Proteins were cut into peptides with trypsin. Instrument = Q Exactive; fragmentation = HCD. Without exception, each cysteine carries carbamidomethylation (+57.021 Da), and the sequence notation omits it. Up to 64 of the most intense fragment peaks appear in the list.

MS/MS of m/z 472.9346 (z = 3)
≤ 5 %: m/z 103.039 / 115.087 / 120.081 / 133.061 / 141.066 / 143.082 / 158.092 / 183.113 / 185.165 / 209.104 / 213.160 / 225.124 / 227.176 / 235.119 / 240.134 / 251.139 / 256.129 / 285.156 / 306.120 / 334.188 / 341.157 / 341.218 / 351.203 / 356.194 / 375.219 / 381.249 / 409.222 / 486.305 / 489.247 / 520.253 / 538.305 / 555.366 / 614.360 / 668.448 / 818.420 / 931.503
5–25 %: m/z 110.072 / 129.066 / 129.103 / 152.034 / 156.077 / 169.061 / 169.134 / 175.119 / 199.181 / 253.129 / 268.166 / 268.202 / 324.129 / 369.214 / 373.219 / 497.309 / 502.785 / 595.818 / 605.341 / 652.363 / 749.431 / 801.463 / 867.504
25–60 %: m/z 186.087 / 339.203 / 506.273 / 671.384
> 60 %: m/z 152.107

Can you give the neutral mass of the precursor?
(m/z − 1.00728) × 3 = 1415.782 Da.

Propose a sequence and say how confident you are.
LLDAHK[Crotonyl]GQLPTR
Chance of being right: 99%

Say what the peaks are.
110.072 [imm(H)] | 158.092 [y1-NH3] | 175.119 [y1] | 199.181 [a2] | 227.176 [b2] | 324.129 [internal DAH] | 339.203 [internal QLP] | 356.194 [y3-NH3] | 373.219 [y3] | 486.305 [y4] | 502.785 [y8 2+] | 520.253 [internal DAHK[Crotonyl]] | 538.305 [y9 2+] | 595.818 [y10 2+] | 614.360 [y5] | 652.363 [y11 2+] | 671.384 [y6] | 867.504 [y7] | 931.503 [b8]

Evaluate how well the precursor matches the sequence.
The error is -4.6 ppm relative to the theoretical m/z of 472.9368.

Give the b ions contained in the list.
b2 and b8.

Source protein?
Aconitate hydratase B (acnB, P36683), residues 723 to 734.